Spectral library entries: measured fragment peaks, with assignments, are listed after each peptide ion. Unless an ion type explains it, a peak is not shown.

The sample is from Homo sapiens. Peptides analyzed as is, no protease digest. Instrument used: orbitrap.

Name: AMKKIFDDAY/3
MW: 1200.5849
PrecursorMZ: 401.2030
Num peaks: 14
84.08 9 imm. K-NH3
86.10 16 imm. L/I
104.05 2 imm. M
120.08 18 imm. F
136.08 100 imm. Y
175.09 13 a2+
182.08 28 y1+
203.09 2 b2+
263.10 2 int FD
378.13 1 int FDD
417.73 1 b7++
475.24 3 b8++
719.43 2 b6+
834.46 3 b7+
Posterior probability: 99%

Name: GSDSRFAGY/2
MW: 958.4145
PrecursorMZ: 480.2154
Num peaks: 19
88.04 14 imm. D
112.09 14 imm. R-NH3
117.07 38 a2+
120.08 26 imm. F
127.05 12 b2-H2O+
136.08 100 imm. Y
145.06 29 b2+
182.08 97 y1+
239.10 50 y2+
242.08 8 b3-H2O+
503.22 14 b5+
613.31 9 y5+
622.29 9 a6+
650.29 10 b6+
693.33 28 a7+
700.34 48 y6+
721.33 30 b7+
778.35 28 b8+
815.37 52 y7+
Posterior probability: 99%

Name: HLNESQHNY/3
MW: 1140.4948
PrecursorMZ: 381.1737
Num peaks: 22
84.04 22 imm. E-H2O
86.10 37 imm. L/I
87.06 9 imm. N
101.07 5 imm. Q
102.06 25 imm. E
110.07 96 imm. H
136.08 100 imm. Y
182.08 20 y1+
223.16 19 a2+
251.15 32 b2+
347.18 34 b3-H2O+
348.17 7 b3-NH3+
365.19 21 b3+
433.18 10 y3+
466.24 5 a4+
494.24 25 b4+
543.23 7 y4-H2O+
544.22 10 y4-NH3+
563.26 4 b5-H2O+
648.28 5 y5+
691.32 6 b6-H2O+
709.32 6 b6+
Posterior probability: 99%